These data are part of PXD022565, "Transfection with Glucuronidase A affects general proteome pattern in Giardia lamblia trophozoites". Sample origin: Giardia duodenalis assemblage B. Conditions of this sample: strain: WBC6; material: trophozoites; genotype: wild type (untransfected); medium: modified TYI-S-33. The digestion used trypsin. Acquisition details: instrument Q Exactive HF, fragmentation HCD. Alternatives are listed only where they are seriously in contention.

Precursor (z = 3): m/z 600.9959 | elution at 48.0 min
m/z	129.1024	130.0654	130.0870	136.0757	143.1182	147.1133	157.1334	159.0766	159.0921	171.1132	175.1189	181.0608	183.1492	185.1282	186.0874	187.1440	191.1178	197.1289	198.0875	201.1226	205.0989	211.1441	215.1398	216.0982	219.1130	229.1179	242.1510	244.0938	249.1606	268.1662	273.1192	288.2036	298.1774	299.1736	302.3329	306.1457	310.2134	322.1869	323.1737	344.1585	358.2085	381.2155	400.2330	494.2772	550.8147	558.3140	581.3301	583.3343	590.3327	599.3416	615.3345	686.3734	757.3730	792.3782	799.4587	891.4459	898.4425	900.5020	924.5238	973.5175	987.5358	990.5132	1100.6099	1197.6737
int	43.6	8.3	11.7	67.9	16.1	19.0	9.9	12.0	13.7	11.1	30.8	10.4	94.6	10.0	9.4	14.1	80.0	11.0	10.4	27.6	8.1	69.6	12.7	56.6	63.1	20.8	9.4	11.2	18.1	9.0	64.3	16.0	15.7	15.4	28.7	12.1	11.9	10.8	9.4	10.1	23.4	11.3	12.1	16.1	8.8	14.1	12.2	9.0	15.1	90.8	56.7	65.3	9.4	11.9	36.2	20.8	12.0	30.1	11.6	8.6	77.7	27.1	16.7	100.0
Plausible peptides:
* FASQGIPLSTLAGHVFR (confidence 99%)
Mods: none | Molecular formula: C83H129N23O22 | Intensity explained: 73% | Cleavages seen: 12 of 16 | Measured neutral mass: 1799.966 Da
Matched peaks:
m/z 143.1182: int GI-CO
m/z 157.1334: int LA-CO
m/z 159.0766: int AS
m/z 171.1132: int GI
m/z 175.1189: y1+
m/z 183.1492: int IP-CO
m/z 185.1282: int LA
m/z 186.0874: int QG
m/z 187.1440: int TL-CO
m/z 191.1178: a2+
m/z 197.1289: int TL-H2O
m/z 198.0875: int SQ-H2O
m/z 201.1226: int LS
m/z 211.1441: int IP
m/z 215.1398: int TL
m/z 216.0982: int SQ
m/z 219.1130: b2+
m/z 242.1510: int LAG
m/z 268.1662: int GIP
m/z 273.1192: int SQG
m/z 298.1774: int PLS
m/z 299.1736: int QGI
m/z 306.1457: b3+
m/z 322.1869: y2+
m/z 344.1585: int ASQG
m/z 400.2330: y7++
m/z 494.2772: y9++
m/z 550.8147: y10++
m/z 558.3140: y4+
m/z 590.3327: y11-H2O++
m/z 599.3416: y11++
m/z 615.3345: y5+
m/z 686.3734: y6+
m/z 799.4587: y7+
m/z 900.5020: y8+
m/z 987.5358: y9+
m/z 1100.6099: y10+
m/z 1197.6737: y11+